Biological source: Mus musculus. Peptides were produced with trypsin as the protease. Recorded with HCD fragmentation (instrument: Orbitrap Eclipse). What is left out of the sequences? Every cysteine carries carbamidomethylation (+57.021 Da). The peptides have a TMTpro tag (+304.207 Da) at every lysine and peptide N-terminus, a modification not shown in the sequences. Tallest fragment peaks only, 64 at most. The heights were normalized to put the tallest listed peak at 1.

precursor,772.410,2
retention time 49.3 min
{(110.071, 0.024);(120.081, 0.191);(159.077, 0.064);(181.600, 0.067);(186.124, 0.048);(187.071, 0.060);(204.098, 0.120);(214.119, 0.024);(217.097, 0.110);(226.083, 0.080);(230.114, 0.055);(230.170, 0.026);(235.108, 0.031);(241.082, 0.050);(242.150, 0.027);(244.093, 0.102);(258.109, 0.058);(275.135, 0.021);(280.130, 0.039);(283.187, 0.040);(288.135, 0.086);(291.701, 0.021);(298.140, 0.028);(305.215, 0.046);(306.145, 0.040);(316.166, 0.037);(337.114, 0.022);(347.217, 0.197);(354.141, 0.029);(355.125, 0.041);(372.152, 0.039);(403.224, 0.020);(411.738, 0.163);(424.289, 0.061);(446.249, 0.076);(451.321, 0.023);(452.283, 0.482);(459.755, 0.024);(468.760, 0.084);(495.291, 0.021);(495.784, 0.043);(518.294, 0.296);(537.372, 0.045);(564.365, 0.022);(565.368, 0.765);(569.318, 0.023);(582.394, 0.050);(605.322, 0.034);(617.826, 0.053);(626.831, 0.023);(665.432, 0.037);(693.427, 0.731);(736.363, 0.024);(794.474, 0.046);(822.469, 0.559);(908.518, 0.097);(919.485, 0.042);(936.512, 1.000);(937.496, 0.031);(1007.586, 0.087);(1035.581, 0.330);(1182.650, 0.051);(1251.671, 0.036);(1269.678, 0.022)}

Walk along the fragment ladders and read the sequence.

From precursor m/z 772.410 and charge 2+, the neutral mass comes to 1542.805 Da.

b series, N-terminal residue first, counted from a proton (1.007):
b1 452.283: +451.276 = F with the terminal +304.21
b2 565.368: +113.085 = L/I
b3 693.427: +128.059 = Q
b4 822.469: +129.042 = E
b5 936.512: +114.043 = N
b6 1035.581: +99.069 = V
b7 1182.650: +147.069 = F
b8 1269.678: +87.028 = S
Between the last b ion and the whole peptide (MH+ - H2O): 256.12 = a gap consistent with Q + Q

Partial sequence: FLQENVFS[gap 256.12]. Mass does not tell L from I, so L stands for either.

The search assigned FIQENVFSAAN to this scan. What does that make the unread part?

256.12 = AAN (calculated 256.117)
The peptide's calculated mass is 1542.800 Da.

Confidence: very strong
Fragment matches:
204.098  y(2)
275.135  y(3)
452.283  b(1)
565.368  b(2)
693.427  b(3)
822.469  b(4)
936.512  b(5)
1035.581  b(6)
1182.650  b(7)
1269.678  b(8)
187.071  y(2)-17
258.109  y(3)-17
919.485  b(5)-17
1251.671  b(8)-18
424.289  a(1)
537.372  a(2)
665.432  a(3)
794.474  a(4)
908.518  a(5)
1007.586  a(6)
159.077  internal SA
186.124  internal NV-28
214.119  internal NV
217.097  internal FS-18
226.083  internal EN-18
230.114  internal SAA
235.108  internal FS
242.150  internal IQ
244.093  internal EN
288.135  internal FSA-18
306.145  internal FSA
354.141  internal QEN-18
372.152  internal QEN
120.081  imm. F
305.215  cleaved tag